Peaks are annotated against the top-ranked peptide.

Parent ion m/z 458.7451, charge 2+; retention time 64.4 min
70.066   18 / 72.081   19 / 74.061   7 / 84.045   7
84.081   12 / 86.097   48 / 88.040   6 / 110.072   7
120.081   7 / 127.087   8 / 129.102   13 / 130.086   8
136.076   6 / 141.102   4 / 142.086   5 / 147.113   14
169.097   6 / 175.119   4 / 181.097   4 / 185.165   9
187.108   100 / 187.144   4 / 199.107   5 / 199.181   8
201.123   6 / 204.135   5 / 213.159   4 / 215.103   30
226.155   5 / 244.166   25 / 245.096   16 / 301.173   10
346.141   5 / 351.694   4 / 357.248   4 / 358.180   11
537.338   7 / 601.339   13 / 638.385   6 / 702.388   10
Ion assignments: 147.113: y1 +K | 244.166: y2 +P | 357.248: y3 +I | 601.339: y5 +PM(ox) | 301.173: y5^2 | 702.388: y6 +T | 351.694: y6^2 | 215.103: b2 +DV | 129.102: y1-18 | 130.086: y1-17 | 226.155: y2-18 | 537.338: y5-64 | 638.385: y6-64 | 88.040: a1 | 187.108: a2 | 181.097: internal TP-18 | 199.107: internal TP | 201.123: internal VT | 245.096: internal PM(ox) | 346.141: internal TPM(ox) | 358.180: internal PM(ox)I | 70.066: imm(P) | 72.081: imm(V) | 74.061: imm(T) | 84.081: imm(K-17) | 86.097: imm(L/I)
Candidate: DVTPM(ox)IPK
Confidence: 0.90
Alternative assignments: DVTP(ox)MIPK (0.10)
Localization is not certain.
Modifications: oxidation on M5 | Calculated mass: 915.4736 Da | Precursor mass error: +2.3 ppm | Matched intensity: 83% | Bonds covered: 5 of 7 | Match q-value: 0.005 | Organism: Caenorhabditis elegans | Observed mass: 915.476 Da

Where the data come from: The study covers Caenorhabditis elegans and Homo sapiens. Digestion: trypsin. Fragmentation by HCD; spectra measured on Q Exactive HF.